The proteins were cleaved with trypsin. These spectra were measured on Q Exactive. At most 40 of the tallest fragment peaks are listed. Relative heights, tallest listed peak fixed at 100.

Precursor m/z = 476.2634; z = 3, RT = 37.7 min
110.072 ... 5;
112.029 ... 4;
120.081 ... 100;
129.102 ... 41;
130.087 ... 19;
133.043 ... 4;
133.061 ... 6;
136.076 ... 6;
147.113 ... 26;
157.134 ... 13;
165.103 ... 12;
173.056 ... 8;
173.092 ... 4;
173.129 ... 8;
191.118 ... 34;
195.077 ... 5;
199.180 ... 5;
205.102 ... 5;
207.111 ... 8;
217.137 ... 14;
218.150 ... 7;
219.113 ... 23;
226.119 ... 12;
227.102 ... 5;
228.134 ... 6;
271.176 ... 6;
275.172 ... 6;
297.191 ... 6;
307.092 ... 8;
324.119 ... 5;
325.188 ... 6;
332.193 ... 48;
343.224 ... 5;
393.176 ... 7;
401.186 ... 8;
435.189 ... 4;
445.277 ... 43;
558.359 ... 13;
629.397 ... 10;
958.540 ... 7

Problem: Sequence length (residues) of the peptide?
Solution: Residues: 14.

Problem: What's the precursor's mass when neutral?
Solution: First m/z − 1.00728, then × 3: 1425.768 Da.

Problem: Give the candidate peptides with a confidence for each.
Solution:
- NPEKPMTAIIGGAK [secure]

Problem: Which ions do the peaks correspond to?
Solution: 147.113: y1 +K, 218.150: y2 +A, 275.172: y3 +G, 332.193: y4 +G, 445.277: y5 +I, 558.359: y6 +I, 629.397: y7 +A, 958.540: y10 +PMT, 129.102: y1-H2O, 130.087: y1-NH3, 195.077: b2-NH3, 324.119: b3-NH3, 226.119: b4-H2O^2+, 228.134: internal-IGG, 401.186: internal-PMTA